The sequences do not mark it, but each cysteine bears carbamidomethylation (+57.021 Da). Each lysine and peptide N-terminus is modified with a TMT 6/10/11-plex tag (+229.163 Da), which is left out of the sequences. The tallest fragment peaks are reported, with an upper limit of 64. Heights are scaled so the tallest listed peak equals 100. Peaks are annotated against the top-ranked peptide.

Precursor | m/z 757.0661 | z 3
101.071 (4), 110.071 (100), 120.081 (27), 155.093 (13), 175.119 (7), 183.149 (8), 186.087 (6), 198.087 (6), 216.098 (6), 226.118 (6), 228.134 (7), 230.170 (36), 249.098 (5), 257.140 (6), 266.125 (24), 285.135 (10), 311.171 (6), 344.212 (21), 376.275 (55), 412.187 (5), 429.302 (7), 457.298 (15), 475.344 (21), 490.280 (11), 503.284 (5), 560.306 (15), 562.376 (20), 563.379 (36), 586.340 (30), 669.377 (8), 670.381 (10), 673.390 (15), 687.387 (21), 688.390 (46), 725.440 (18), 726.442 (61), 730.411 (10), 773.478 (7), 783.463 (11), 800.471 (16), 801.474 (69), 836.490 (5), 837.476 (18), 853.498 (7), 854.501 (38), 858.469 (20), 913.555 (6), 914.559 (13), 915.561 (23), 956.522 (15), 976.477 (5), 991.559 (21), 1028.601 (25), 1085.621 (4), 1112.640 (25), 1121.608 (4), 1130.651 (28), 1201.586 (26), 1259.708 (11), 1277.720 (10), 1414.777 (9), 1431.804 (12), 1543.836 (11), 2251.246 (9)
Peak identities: {"y1 +R": 175.119, "y4 +AMI": 490.280, "y8": 976.477, "y10 +PQ": 1201.586, "b3 +AMA": 503.284, "b4 +G": 560.306, "b5 +L": 673.390, "b6 +G": 730.411, "b7 +Q": 858.469, "imm Q": 101.071, "intact tag": 230.170}
Putative peptide: AMAGLGQPLPQEELDAMIR, fairly confident
Modifications: only the fixed ones | Chemical formula: C95[13C]4H166N25[15N]O30S2 | Error: -2.0 ppm | Backbone bonds with an ion: 9 of 18 | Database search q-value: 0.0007 | Protein's organism: Homo sapiens | Order taken from the database: A1-A3, P8-L9, P10-Q11, E12-D15, A16-I18

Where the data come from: The material is from Homo sapiens. Conditions of this sample: material: esophageal biopsy; multiplexed: Barrett's esophagus, paired adjacent normal and non-Barrett's control biopsies. Digestion enzyme: trypsin. Acquisition was done on Q Exactive HF-X. Peaks come from MaxQuant's processed lists, in which most multiply charged fragments are given as 1+.